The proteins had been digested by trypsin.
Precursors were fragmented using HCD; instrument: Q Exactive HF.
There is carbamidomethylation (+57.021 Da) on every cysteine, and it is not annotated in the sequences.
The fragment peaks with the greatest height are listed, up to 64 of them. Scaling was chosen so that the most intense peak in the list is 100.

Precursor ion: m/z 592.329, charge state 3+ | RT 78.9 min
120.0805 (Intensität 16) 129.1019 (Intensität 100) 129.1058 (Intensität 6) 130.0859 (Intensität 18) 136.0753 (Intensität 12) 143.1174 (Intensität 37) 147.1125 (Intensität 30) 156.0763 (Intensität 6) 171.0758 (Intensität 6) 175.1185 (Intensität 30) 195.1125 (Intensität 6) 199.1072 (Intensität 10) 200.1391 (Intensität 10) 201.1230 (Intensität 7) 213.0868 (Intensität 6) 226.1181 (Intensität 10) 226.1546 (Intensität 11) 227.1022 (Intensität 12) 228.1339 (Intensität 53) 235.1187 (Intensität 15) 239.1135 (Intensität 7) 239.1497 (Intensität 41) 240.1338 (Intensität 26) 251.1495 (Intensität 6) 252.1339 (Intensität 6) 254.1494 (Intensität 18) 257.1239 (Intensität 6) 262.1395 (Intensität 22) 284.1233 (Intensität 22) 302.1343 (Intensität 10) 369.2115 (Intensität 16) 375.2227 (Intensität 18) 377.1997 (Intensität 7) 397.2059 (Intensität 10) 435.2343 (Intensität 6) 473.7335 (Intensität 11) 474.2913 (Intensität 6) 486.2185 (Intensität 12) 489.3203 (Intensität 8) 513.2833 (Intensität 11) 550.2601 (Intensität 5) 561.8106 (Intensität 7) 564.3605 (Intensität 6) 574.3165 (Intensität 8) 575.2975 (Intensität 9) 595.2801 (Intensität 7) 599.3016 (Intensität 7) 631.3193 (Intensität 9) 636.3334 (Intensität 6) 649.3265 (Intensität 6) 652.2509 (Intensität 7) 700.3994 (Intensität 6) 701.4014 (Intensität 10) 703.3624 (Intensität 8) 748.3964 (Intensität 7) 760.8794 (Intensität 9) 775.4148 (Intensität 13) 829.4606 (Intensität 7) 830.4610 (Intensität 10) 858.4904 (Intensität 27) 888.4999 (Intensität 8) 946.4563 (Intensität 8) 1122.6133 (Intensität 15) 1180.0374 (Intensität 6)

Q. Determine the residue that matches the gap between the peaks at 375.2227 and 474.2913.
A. The peaks are 99.0686 apart, matching valine (V) with residue mass 99.0684.

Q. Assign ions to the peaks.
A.
- 147.1125: y1+
- 262.1395: y2+
- 375.2227: y3+
- 474.2913: y4+
- 775.4148: y7+
- 888.4999: y8+
- 513.2833: y9++
- 1122.6133: y10+
- 561.8106: y10++
- 129.1019: y1-H2O+
- 130.0859: y1-NH3+
- 239.1497: b2-H2O+
- 240.1338: b2-NH3+
- 120.0805: b2-H2O++
- 636.3334: b6-NH3+
- 435.2343: b8-H2O++
- 284.1233: int(PEG)
- 302.1343: int(SDV)
- 397.2059: int(PEGL)
- 550.2601: int(PHISD)
- 631.3193: int(PEGLPH)
- 649.3265: int(PHISDV)

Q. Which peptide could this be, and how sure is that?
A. QKPEGLPHISDVVLDK - 0.99